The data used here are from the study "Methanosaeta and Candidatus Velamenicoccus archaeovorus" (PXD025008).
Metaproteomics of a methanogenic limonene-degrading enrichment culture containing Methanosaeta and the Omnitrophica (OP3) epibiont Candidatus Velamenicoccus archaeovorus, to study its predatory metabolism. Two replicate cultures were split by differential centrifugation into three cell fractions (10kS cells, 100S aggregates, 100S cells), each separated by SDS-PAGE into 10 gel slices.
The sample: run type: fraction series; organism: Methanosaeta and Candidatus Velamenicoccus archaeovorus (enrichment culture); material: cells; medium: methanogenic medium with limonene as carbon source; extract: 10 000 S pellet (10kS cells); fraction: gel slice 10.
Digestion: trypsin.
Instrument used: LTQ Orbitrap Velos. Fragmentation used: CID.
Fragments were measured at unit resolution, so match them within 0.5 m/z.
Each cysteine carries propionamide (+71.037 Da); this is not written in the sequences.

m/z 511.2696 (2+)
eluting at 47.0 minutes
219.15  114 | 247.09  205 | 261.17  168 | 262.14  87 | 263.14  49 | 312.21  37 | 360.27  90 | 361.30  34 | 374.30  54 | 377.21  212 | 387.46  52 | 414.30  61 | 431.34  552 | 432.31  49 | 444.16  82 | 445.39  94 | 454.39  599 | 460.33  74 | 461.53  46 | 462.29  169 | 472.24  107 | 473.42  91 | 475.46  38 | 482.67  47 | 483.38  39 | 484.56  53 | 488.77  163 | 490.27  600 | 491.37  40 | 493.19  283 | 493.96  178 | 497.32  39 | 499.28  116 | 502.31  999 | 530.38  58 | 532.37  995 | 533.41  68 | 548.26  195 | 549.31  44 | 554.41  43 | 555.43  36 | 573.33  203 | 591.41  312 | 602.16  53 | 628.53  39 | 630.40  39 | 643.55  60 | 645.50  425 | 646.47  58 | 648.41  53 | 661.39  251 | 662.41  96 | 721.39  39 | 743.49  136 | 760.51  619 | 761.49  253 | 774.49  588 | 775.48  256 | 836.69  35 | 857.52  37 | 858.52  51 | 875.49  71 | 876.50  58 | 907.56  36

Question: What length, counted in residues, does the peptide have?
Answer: The peptide has 10 residues.

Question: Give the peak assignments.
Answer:
261.17: y2
374.30: y3
431.34: y4
532.37: y5
645.50: y6
760.51: y7
907.56: y8
454.39: y8^2
262.14: b3
377.21: b4
490.27: b5
591.41: b6
648.41: b7
761.49: b8
875.49: b9
414.30: y4-NH3
628.53: y6-NH3
445.39: y8-H2O^2
472.24: b5-H2O
573.33: b6-H2O
630.40: b7-H2O
857.52: b9-H2O
858.52: b9-NH3
462.29: a5
743.49: b8-H2O or y7-NH3
502.31: prec-H2O^2
432.31: y4 isotope
491.37: b5 isotope
533.41: y5 isotope
646.47: y6 isotope

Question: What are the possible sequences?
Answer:
  GGFDLTGLNK | 0.99

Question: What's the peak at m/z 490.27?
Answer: What appears at m/z 490.27 is b5, namely the first 5 residues (GGFDL), charge 1+.

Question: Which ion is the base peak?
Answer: Peak m/z 502.31 -> prec-H2O^2: the whole peptide after loss of water.